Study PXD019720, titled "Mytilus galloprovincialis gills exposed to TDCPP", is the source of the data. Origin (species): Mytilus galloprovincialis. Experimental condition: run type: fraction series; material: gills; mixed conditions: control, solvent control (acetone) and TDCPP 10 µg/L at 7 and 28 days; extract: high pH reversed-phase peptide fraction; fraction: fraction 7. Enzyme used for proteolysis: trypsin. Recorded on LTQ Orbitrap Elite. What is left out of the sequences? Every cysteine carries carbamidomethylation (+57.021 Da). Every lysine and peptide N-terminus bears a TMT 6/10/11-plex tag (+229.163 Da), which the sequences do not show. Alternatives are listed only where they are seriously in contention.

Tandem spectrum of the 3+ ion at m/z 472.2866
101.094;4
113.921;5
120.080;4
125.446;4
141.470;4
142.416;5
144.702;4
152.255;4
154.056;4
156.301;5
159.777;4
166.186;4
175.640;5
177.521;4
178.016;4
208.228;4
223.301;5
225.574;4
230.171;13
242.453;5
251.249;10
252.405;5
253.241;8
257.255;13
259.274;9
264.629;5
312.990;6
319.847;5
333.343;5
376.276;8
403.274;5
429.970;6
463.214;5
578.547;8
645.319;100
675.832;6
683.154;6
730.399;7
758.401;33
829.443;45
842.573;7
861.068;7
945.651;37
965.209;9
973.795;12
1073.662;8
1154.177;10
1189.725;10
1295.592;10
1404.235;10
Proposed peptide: WNDLALPK
How sure: highly likely
Competing matches: n/a
Theoretical neutral mass: 1413.8386 Da
Precursor mass error: -0.4 ppm
Share of listed intensity explained: 39%
Cleavages seen: 4 of 7
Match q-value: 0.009
Source protein: Ropporin-1-like protein (MGAL_10B036629, A0A8B6FG53)
Taxon: Mytilus galloprovincialis
Assignments: 230.17 [cleaved tag]; 376.28 [y1]; 645.32 [b3]; 758.40 [b4]; 829.44 [b5]